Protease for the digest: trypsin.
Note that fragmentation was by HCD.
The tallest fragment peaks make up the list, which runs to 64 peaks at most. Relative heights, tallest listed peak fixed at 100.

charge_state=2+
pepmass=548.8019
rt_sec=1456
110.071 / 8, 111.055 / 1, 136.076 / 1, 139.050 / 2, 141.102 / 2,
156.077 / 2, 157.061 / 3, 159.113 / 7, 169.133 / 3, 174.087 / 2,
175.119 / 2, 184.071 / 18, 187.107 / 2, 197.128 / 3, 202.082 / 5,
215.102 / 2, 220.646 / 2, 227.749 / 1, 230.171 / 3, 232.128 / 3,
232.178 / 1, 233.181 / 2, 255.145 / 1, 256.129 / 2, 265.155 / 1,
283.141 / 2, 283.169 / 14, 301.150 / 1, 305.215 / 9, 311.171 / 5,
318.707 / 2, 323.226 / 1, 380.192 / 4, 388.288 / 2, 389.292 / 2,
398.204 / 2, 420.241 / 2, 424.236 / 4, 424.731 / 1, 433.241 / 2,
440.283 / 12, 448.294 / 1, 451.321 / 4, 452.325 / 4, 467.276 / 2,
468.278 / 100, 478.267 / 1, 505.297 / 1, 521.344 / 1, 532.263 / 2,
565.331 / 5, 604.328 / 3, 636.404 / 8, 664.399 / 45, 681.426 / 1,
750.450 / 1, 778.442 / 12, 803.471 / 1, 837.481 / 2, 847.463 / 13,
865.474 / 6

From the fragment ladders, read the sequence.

The 2+ precursor ion, m/z 548.8019, has neutral mass 1095.589 Da.

The b series goes from the N-terminus, and its starting value is a proton (1.007):
b1 468.278: +467.271 = Y with the terminal +304.21
b2 565.331: +97.053 = P
b3 664.399: +99.068 = V
b4 778.442: +114.043 = N
b5 865.474: +87.032 = S
From the last b ion up to MH+ less water: 213.11 = a gap that fits G + R, or N + V (order open)

From these steps alone: [TMTpro]-YPVNS[gap 213.11].

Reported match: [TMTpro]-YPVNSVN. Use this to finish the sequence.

VN accounts for the 213.11 gap (calc. 213.111).
The whole peptide comes to 1095.589 Da, against 1095.589 measured.

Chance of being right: 0.90
Ions assigned: 468.278 is b1 | 664.399 is b3 | 184.071 is internal-NS-H2O | 847.463 is b5-H2O | 440.283 is a1 | 778.442 is b4 | 305.215 is tag ion | 636.404 is a3 | 159.113 is internal-SV-CO | 865.474 is b5 | 202.082 is internal-NS | 311.171 is internal-PVN | 565.331 is b2 | 232.128 is y2 | 169.133 is internal-PV-CO | 197.128 is internal-PV | 174.087 is internal-NS-CO | 837.481 is a5 | 215.102 is y2-NH3 | 187.107 is internal-SV | 398.204 is internal-PVNS | 750.450 is a4 | 301.150 is y3-H2O | 136.076 is imm. Y